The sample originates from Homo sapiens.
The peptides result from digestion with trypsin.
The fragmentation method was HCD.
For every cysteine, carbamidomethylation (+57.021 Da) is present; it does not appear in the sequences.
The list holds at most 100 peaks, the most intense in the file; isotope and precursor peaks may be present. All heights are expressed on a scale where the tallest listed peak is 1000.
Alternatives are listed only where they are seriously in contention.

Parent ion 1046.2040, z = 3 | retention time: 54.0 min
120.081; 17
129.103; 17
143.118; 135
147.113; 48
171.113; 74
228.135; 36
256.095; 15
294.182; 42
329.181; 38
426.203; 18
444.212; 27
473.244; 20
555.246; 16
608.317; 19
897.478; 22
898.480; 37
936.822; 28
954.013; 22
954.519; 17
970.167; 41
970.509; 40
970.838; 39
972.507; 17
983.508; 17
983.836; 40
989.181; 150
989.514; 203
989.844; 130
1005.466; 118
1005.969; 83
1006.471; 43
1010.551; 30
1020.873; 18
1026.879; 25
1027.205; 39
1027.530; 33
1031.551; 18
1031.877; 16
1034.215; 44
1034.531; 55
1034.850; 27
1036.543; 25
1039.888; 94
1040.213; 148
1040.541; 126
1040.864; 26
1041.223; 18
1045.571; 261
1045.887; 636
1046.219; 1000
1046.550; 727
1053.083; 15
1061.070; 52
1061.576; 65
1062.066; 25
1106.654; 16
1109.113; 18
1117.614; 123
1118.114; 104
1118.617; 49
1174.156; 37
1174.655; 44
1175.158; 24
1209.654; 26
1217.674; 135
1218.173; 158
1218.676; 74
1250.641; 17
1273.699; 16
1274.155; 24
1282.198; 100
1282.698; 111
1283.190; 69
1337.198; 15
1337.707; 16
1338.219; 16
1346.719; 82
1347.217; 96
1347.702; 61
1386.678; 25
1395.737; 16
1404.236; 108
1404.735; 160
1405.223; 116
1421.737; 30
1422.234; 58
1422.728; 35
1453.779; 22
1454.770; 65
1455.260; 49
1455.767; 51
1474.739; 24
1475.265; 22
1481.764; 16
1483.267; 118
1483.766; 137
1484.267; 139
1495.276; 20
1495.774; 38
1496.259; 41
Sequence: GLGTDEESILTLLTSRSNAQRQEISAAFK at M+1 (90%)
Modified residues: none
Molecular formula: C133H223N39O48
Protein: Annexin A5 (ANXA5, P08758)
Species: Homo sapiens
Order not shown by the fragments: T14-E23, I24-A27
Interpreted peaks: 120.081 = F immonium, 129.103 = y1-H2O, 143.118 = a2, 147.113 = y1, 171.113 = b2, 228.135 = b3, 294.182 = y2, 329.181 = b4, 426.203 = b5-H2O, 444.212 = b5, 555.246 = b6-H2O, 897.478 = y16++, 954.013 = y17++, 954.519 = y17++ isotope, 970.167 = y26+++, 970.509 = y26+++ isotope, 970.838 = y26+++ 2nd isotope, 989.181 = y27+++, 989.514 = y27+++ isotope, 989.844 = y27+++ 2nd isotope, 1010.551 = y18++, 1026.879 = y28+++, 1027.205 = y28+++ isotope, 1031.551 = y9-H2O, 1039.888 = parent-H2O+++, 1045.887 = parent+++, 1046.219 = parent+++ isotope, 1046.550 = parent+++ 2nd isotope, 1061.070 = y19++, 1061.576 = y19++ isotope, 1109.113 = y20-NH3++, 1117.614 = y20++, 1118.114 = y20++ isotope, 1118.617 = y20++ 2nd isotope, 1174.156 = y21++, 1174.655 = y21++ isotope, 1175.158 = y21++ 2nd isotope, 1217.674 = y22++, 1218.173 = y22++ isotope, 1218.676 = y22++ 2nd isotope, 1250.641 = b23++, 1273.699 = y23-NH3++, 1282.198 = y23++, 1282.698 = y23++ isotope, 1283.190 = y23++ 2nd isotope, 1346.719 = y24++, 1347.217 = y24++ isotope, 1395.737 = y25-NH3++, 1404.236 = y25++, 1404.735 = y25++ isotope, 1421.737 = b27++, 1422.234 = b27++ isotope, 1422.728 = b27++ 2nd isotope, 1454.770 = y26++, 1455.260 = y26++ isotope, 1455.767 = y26++ 2nd isotope, 1474.739 = y27-NH3++, 1483.267 = y27++, 1483.766 = y27++ isotope, 1484.267 = y27++ 2nd isotope, 1495.276 = b28++, 1495.774 = b28++ isotope